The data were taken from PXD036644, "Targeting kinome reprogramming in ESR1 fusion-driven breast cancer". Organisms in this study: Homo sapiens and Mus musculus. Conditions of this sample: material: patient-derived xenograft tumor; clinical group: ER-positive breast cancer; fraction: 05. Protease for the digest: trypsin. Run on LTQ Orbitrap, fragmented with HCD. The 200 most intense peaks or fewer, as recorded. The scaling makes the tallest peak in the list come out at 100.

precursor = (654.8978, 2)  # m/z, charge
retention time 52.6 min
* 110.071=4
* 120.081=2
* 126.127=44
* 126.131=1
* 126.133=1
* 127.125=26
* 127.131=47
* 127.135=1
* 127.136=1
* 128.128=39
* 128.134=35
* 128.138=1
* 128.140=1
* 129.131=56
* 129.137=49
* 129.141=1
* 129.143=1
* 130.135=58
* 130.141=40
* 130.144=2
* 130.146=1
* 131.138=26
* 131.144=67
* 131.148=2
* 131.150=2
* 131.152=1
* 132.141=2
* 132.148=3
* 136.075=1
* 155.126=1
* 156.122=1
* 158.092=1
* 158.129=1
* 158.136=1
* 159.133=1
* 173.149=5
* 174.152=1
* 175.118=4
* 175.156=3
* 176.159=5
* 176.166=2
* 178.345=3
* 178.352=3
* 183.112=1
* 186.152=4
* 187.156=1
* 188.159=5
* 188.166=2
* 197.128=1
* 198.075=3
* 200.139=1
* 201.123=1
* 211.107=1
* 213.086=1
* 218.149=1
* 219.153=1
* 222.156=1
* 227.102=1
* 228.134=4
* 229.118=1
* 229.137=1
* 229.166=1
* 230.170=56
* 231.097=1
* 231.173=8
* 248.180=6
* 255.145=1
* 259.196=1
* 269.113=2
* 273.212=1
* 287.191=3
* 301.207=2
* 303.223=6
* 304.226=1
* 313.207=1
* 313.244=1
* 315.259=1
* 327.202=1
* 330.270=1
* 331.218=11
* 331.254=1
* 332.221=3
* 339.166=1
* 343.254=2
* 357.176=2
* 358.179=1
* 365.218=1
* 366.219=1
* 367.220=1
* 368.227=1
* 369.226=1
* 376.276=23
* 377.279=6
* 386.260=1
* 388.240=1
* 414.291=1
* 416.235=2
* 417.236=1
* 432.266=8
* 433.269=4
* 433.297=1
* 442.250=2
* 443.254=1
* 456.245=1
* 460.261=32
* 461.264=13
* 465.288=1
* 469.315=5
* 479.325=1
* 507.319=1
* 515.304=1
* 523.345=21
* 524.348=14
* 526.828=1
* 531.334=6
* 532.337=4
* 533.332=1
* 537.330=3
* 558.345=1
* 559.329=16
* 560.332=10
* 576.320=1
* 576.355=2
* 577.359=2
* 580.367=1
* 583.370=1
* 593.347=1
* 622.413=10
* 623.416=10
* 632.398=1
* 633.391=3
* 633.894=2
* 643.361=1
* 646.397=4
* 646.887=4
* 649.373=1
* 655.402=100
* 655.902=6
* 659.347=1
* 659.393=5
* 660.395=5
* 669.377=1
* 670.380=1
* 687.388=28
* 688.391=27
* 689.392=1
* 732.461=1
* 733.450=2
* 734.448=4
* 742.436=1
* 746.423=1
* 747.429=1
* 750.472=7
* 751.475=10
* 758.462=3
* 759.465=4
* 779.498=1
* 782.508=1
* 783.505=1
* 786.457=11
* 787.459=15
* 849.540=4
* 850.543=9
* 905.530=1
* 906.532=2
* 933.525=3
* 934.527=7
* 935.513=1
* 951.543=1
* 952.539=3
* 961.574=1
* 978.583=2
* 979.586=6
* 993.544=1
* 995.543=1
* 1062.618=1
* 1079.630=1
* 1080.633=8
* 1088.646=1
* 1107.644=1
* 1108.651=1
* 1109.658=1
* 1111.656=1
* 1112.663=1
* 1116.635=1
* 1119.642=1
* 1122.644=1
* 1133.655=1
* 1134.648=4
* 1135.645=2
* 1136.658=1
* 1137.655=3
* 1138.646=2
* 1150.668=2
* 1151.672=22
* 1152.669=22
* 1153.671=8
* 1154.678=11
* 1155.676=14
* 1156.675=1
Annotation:
- 376.28: y1+ +K(tmt)
- 523.35: y2+ +F
- 622.41: y3+ +V
- 750.47: y4+ +Q
- 849.54: y5+ +V
- 978.58: y6+ +E
- 331.22: b1+ +(tmt)-T
- 460.26: b2+ +E
- 559.33: b3+ +V
- 687.39: b4+ +Q
- 786.46: b5+ +V
- 933.53: b6+ +F
- 732.46: y4-H2O+
- 733.45: y4-NH3+
- 442.25: b2-H2O+
- 669.38: b4-H2O+
- 303.22: a1+
- 432.27: a2+
- 531.33: a3+
- 659.39: a4+
- 758.46: a5+
- 905.53: a6+
- 327.20: VQV internal
- 339.17: EVQ-H2O internal
- 357.18: EVQ internal
- 456.25: EVQV internal
- 120.08: Imm-F
- 230.17: intact tag
- 126.13: tag reporter
- 126.13: tag reporter
- 126.13: tag reporter
- 127.13: tag reporter
- 127.13: tag reporter
- 127.14: tag reporter
- 127.14: tag reporter
- 128.13: tag reporter
- 128.13: tag reporter
- 128.14: tag reporter
- 128.14: tag reporter
- 129.13: tag reporter
- 129.14: tag reporter
- 129.14: tag reporter
- 129.14: tag reporter
- 130.14: tag reporter
- 130.14: tag reporter
- 130.14: tag reporter
- 130.15: tag reporter
- 131.14: tag reporter
- 131.14: tag reporter
- 131.15: tag reporter
- 131.15: tag reporter
- 131.15: tag reporter
- 231.17: intact tag isotope
- 304.23: a1+ isotope
- 332.22: b1+ isotope
- 358.18: EVQ internal isotope
- 377.28: y1+ isotope
- 433.27: a2+ isotope
- 443.25: b2-H2O+ isotope
- 461.26: b2+ isotope
- 524.35: y2+ isotope
- 532.34: a3+ isotope
- 560.33: b3+ isotope
- 670.38: b4-H2O+ isotope
Best match: (tmt)-TEVQVFK(tmt)
P(correct): 0.99
Elemental formula: C55[13C]8H103N11[15N]2O16
Theoretical neutral mass: 1307.7855 Da
Precursor mass error: -3.4 ppm
Explained intensity: 64%
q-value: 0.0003
Neutral mass: 1307.781 Da
Order not shown by the fragments: none